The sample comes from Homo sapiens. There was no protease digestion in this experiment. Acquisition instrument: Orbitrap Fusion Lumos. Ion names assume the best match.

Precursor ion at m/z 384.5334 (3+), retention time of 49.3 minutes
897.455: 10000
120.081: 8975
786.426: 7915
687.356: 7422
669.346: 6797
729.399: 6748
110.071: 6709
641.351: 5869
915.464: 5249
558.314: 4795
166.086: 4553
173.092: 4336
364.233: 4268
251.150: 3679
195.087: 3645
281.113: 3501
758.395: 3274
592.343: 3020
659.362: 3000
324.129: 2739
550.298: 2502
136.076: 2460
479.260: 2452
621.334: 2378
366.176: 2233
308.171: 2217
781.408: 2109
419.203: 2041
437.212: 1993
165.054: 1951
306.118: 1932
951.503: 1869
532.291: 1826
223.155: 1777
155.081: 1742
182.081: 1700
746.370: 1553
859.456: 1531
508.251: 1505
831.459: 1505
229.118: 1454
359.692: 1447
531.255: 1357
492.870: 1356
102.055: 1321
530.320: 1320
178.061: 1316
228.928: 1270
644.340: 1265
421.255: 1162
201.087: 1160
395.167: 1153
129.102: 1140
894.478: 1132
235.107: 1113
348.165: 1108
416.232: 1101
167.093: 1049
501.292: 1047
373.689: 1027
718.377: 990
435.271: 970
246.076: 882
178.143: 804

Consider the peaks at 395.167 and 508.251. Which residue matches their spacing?
For a gap of 113.084, the match is leucine or isoleucine (L/I), with residue mass 113.084.

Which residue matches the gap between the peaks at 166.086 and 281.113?
The two peaks differ by 115.027; this matches aspartate (D), residue mass 115.027.

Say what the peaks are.
y1 166.086 | y2 281.113 | y4 531.255 | y5 644.340 | y7 894.478 | y8 951.503 | b2 201.087 | b4 395.167 | b5 508.251 | b6 621.334 | b7 758.395 | a2 173.092 | internal EGH-H2O 306.118 | internal GHI 308.171 | internal EGH 324.129 | internal HII 364.233 | internal HID 366.176 | internal GHII 421.255 | internal EGHI 437.212 | internal IHID 479.260 | internal HIIH 501.292 | imm(E) 102.055 | imm(H) 110.071 | imm(F) 120.081

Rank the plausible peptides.
- AEGHIIHIDF	99%

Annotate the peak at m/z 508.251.
The signal at m/z 508.251 is annotated b5: the first 5 residues (AEGHI), charge 1+.

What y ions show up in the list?
y1, y2, y4, y5, y7 and y8.

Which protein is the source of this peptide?
Phosphatidylinositol 4-kinase beta (PI4KB, Q9UBF8), residues 681 to 690.

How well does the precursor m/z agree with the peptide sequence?
Calculated m/z 384.5330 implies an error of +1.1 ppm.